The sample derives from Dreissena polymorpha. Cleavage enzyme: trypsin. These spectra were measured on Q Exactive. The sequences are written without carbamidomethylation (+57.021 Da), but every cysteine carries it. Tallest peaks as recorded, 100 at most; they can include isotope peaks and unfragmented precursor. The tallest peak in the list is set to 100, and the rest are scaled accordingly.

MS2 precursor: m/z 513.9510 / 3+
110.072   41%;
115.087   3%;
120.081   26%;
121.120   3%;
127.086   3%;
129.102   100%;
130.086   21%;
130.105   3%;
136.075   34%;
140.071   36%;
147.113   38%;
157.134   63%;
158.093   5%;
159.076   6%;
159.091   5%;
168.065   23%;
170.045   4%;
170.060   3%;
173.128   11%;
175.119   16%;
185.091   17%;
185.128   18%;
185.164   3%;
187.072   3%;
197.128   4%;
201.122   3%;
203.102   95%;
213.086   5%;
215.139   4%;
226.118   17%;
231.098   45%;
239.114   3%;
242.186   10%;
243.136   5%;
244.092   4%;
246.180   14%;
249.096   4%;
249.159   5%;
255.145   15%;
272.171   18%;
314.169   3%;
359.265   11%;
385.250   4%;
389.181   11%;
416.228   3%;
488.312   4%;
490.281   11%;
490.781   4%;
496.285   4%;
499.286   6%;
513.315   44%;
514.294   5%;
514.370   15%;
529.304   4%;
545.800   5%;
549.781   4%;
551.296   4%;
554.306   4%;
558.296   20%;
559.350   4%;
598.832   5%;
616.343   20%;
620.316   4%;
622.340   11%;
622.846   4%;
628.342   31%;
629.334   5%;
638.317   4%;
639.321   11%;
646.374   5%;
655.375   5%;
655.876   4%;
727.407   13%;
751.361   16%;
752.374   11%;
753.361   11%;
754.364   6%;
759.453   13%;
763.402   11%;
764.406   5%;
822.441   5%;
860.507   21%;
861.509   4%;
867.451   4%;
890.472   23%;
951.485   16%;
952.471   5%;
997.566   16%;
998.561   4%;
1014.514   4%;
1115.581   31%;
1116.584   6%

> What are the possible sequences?
* TELAQHTSIAELVK (confidence 99%)

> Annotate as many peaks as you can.
y1 = 147.113; y2 = 246.180; y3 = 359.265; y4 = 488.312; y5 = 559.350; y7 = 759.453; y8 = 860.507; y9 = 997.566; y9^2 = 499.286; y11^2 = 598.832; y12^2 = 655.375; b2 = 231.098; y1-H2O = 129.102; y1-NH3 = 130.086; y9-H2O^2 = 490.281; y10-H2O^2 = 554.306; y12-H2O^2 = 646.374; b2-H2O = 213.086; b12-NH3^2 = 639.321; a2 = 203.102; int. ELA = 314.169; H immonium = 110.072; y1-H2O iso1 = 130.105; y9-H2O^2 iso1 = 490.781; y12^2 iso1 = 655.876; y8 iso1 = 861.509; y9 iso1 = 998.561
Probable co-eluting peptide: AIIKPQYVDQIPR, 3+, precursor 514.30. Ions: y1 = 175.119; b2 = 185.128; y2 = 272.171; y4 = 513.315; y5 = 628.342; y6 = 727.407; y7 = 890.472; y9 = 1115.581